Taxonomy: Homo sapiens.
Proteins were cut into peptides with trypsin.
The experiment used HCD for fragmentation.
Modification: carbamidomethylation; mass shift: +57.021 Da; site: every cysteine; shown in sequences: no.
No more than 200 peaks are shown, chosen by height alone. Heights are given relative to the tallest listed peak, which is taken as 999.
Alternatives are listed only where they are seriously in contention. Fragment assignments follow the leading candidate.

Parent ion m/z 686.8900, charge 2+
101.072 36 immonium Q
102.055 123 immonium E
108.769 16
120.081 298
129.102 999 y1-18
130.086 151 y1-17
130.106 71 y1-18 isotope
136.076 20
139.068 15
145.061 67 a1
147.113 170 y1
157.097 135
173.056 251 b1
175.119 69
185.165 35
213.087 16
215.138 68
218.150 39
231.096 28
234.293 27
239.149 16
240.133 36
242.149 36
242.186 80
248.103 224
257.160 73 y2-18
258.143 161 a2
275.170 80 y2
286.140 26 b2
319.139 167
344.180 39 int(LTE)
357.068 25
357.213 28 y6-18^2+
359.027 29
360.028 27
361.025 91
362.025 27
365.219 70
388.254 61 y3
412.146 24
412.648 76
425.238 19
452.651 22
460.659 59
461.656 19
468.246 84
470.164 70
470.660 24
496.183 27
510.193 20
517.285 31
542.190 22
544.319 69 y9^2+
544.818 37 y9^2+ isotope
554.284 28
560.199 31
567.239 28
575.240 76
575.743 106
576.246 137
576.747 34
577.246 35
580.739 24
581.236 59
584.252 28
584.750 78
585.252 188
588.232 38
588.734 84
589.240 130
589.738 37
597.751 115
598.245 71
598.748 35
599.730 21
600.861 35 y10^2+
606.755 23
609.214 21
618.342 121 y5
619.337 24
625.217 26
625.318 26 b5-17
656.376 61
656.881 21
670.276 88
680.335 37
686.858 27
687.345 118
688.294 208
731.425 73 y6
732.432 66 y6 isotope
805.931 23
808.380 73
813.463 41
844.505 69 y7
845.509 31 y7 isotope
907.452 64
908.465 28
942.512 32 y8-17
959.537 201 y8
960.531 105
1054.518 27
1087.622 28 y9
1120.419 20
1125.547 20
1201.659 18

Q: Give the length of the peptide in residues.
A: Peptide length = 11 residues.

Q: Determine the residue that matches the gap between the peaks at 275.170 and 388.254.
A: The match is leucine or isoleucine (L/I): gap 113.084, residue mass 113.084.

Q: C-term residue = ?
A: K, that is, lysine.

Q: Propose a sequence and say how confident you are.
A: [+43.0058]-ELKDLLTELQK (prob. 99%)